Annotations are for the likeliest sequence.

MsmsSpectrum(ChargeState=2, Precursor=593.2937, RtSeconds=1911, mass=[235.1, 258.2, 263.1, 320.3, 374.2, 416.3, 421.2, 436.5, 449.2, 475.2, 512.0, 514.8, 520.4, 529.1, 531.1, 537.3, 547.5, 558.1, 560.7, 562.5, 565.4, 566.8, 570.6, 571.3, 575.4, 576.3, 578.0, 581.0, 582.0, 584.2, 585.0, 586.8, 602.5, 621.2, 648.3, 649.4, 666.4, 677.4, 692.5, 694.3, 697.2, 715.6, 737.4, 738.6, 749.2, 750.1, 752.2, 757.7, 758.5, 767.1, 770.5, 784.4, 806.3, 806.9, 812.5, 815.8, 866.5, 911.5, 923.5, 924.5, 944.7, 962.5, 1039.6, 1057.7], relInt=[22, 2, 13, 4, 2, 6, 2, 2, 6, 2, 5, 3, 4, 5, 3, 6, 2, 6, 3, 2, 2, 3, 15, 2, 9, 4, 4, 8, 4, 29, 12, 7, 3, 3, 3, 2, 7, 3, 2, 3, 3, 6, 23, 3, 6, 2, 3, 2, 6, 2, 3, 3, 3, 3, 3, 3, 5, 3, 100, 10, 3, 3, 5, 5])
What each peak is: 235.1 is a2; 258.2 is y2-17; 263.1 is b2; 320.3 is b3; 421.2 is a4; 449.2 is b4; 537.3 is y4; 584.2 is precursor-18^2; 648.3 is y5-18; 666.4 is y5; 737.4 is y6; 738.6 is y6 13C; 784.4 is a7; 812.5 is b7; 866.5 is y7; 911.5 is b8; 923.5 is y8; 924.5 is y8 13C; 1039.6 is b9
Sequence: YVGEAEYVQK [0.99]
PTMs: none | Formula: C54H80N12O18 | Error: +1.3 ppm | Explained intensity: 57% | Backbone bonds with an ion: 8 of 9 | Source protein: Large ribosomal subunit protein uL1 (rplA, A6QEJ0) | Protein positions: 94-103 | Species: Staphylococcus aureus | Peptide ends: one end was not made by the enzyme | Residues whose order the peaks leave open: Y1-V2

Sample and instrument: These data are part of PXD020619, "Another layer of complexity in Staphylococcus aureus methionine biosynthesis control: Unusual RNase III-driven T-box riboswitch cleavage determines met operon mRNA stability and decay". The sample under study is from Staphylococcus aureus subsp. aureus str. Newman. Sample conditions: strain: Newman; material: cells; medium: chemically defined medium without methionine; treatment: methionine addition after methionine deprivation; dose: 10 mM methionine; time: 240 min after methionine addition; method: Orbitrap Elite, label-free. The protease used was trypsin. Fragment ions were generated by CID. Fragments were measured at unit resolution, so match them within 0.5 m/z.